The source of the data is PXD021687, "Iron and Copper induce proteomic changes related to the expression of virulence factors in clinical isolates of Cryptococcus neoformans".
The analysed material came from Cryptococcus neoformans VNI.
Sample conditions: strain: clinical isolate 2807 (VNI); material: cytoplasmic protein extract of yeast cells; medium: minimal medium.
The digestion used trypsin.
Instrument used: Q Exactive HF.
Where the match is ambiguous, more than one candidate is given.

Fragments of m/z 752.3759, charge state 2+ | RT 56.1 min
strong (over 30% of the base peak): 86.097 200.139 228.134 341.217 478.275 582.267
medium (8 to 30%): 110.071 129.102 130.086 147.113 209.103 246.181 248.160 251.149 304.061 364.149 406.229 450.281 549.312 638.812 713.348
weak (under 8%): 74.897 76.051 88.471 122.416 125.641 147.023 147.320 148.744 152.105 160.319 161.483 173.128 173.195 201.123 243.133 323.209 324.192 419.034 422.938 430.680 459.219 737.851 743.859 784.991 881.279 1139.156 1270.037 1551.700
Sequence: NLIHASDAFESATK (prob. 0.99)
Mods: none; Formula: C65H102N18O23; Theoretical neutral mass: 1502.7365 Da; Matched intensity: 77%; Backbone bonds with an ion: 7 of 13; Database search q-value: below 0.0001; Protein: Nucleoside diphosphate kinase (CNAG_04577, J9W0Q9); Position in protein: 184-197; Protein's organism: Cryptococcus neoformans; Residues whose order the peaks leave open: N1-L2, S6-E10, S11-A12
What each peak is:
ion	m/z
immonium L/I	86.097
immonium H	110.071
y1-H2O	129.102
y1-NH3	130.086
y1	147.113
a2	200.139
internal HA	209.103
b2	228.134
y2	248.160
internal IH	251.149
b3-H2O	323.209
b3-NH3	324.192
b3	341.217
internal FES	364.149
y4	406.229
a4	450.281
b4	478.275
b5	549.312
y11²⁺	582.267
y12²⁺	638.812
parent-NH3²⁺	743.859